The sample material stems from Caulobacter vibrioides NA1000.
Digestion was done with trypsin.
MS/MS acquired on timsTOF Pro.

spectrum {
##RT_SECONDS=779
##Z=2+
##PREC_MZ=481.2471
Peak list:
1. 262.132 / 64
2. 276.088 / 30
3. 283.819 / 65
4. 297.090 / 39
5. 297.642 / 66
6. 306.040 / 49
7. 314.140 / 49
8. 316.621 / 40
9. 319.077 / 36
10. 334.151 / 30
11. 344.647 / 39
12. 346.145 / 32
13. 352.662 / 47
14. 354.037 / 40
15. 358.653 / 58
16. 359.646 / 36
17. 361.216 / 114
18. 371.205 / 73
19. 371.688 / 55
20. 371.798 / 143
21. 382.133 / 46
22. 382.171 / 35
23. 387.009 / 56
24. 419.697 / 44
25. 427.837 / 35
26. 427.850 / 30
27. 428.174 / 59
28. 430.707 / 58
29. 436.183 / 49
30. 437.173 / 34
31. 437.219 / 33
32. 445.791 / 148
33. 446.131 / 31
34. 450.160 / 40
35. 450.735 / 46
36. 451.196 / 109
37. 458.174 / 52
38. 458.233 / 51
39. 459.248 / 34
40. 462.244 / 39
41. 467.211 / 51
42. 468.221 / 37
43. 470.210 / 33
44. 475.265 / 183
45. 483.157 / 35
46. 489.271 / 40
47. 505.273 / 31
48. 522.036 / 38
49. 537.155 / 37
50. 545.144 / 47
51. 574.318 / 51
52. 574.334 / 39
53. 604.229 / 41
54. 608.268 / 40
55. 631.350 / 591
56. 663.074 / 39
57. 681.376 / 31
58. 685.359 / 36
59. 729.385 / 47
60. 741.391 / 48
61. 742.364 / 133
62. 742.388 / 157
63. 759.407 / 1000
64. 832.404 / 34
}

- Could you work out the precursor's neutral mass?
  That works out to 960.480 Da: (m/z − 1.00728) × 2.

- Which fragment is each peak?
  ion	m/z
y3	361.216
y7-H2O^2+	371.205
y8-NH3^2+	437.219
y4-NH3	458.233
b5-NH3	470.210
y4	475.265
y5	574.334
y6	631.350
y7-H2O	741.391
y7-NH3	742.388
y7	759.407

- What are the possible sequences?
  AMQGVNSVR
Assignment confidence: 0.99

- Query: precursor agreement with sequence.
  m/z calculated: 481.2478. Resulting error: -1.5 ppm.

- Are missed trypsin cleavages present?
  It has none.